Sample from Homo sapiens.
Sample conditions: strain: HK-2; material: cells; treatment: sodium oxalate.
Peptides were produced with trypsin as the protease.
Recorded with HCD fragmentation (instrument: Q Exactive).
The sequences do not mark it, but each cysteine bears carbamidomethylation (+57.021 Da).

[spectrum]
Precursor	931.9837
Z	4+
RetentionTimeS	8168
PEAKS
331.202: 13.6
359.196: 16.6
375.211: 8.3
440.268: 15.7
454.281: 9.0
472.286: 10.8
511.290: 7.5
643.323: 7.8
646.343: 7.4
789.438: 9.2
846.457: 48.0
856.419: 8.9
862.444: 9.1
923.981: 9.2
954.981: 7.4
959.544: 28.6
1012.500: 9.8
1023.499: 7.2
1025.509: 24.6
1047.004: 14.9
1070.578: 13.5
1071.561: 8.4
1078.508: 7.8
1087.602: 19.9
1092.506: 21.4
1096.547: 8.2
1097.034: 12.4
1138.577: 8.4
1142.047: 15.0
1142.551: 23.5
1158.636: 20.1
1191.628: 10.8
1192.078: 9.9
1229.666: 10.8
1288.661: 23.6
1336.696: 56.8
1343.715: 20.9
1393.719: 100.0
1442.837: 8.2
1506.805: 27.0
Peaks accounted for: 440.268 = y4 | 789.438 = y7 | 846.457 = y8 | 959.544 = y9 | 1087.602 = y10 | 1158.636 = y11 | 1229.666 = y12 | 1343.715 = y13 | 375.211 = b4 | 646.343 = b12^2 | 954.981 = b17^2 | 1012.500 = b18^2 | 1092.506 = b19^2 | 1142.047 = b20^2 | 856.419 = b23^3 | 1070.578 = y10-NH3 | 511.290 = b10-H2O^2 | 1142.551 = b20^2+i
Shortlist: {"GVAFFPLHIGDHVFIEEDCVVNAAQIGSYVHVGK": "fairly confident"}
Theoretical neutral mass: 3723.8508 Da
Share of listed intensity explained: 42%
Backbone bonds with an ion: 14 of 33
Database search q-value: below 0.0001
Protein match: Dynactin subunit 5 (DCTN5, Q9BTE1)
Residues: 79-112
Taxon: Homo sapiens
Precursor neutral mass: 3723.906 Da
Residues the ladder does not order: G1-F4, F5-H12, V13-E17, S28-V30, H31-K34